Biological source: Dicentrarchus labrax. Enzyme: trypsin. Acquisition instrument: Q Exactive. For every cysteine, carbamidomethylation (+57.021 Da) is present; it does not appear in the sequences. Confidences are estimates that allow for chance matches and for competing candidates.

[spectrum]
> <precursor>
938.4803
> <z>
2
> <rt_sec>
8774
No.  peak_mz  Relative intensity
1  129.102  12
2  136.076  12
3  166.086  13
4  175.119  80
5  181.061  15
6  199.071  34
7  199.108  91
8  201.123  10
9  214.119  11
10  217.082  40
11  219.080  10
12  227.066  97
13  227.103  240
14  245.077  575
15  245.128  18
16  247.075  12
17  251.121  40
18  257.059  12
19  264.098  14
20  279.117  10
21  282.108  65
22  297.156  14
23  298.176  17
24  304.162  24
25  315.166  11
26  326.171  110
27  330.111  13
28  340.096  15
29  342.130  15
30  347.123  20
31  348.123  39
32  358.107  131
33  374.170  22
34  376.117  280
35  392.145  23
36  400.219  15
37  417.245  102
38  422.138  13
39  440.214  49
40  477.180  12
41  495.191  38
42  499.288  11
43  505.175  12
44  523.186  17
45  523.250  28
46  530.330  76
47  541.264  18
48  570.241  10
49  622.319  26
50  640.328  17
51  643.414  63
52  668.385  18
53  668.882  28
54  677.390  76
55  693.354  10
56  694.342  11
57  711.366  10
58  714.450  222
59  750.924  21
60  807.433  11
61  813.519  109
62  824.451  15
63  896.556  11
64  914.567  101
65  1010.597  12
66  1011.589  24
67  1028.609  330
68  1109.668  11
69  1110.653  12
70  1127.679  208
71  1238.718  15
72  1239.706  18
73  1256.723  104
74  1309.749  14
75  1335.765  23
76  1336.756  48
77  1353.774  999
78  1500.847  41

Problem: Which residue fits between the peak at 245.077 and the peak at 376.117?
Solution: It works out to 131.040, which fits methionine (M) (residue mass 131.040).

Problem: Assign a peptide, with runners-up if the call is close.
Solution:
* EDMFPEVNTVALILER	confident, 99%

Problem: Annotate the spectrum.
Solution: 175.119 is y1 | 199.108 is int PE-CO | 201.123 is int TV | 214.119 is int VN | 217.082 is a2 | 219.080 is int DM-CO | 227.066 is b2-H2O | 227.103 is int PE | 245.077 is b2 | 245.128 is int FP | 247.075 is int DM | 251.121 is int MF-CO | 279.117 is int MF | 297.156 is int VNT-H2O | 304.162 is y2 | 315.166 is int VNT | 326.171 is int PEV | 348.123 is a3 | 358.107 is b3-H2O | 374.170 is int FPE | 376.117 is b3 | 400.219 is y3-NH3 | 417.245 is y3 | 440.214 is int PEVN | 495.191 is a4 | 505.175 is b4-H2O | 523.186 is b4 | 530.330 is y4 | 541.264 is int PEVNT | 640.328 is int PEVNTV | 643.414 is y5 | 668.385 is y12-H2O^2 | 668.882 is y12-NH3^2 | 677.390 is y12^2 | 714.450 is y6 | 750.924 is y13^2 | 807.433 is y14-H2O^2 | 813.519 is y7 | 896.556 is y8-H2O | 914.567 is y8 | 1010.597 is y9-H2O | 1011.589 is y9-NH3 | 1028.609 is y9 | 1109.668 is y10-H2O | 1110.653 is y10-NH3 | 1127.679 is y10 | 1238.718 is y11-H2O | 1239.706 is y11-NH3 | 1256.723 is y11 | 1335.765 is y12-H2O | 1336.756 is y12-NH3 | 1353.774 is y12 | 1500.847 is y13

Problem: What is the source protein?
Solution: Fibrinogen C-terminal domain-containing protein (fga, A0A8C4DM08), residues 243 to 258.

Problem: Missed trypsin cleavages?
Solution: None were missed.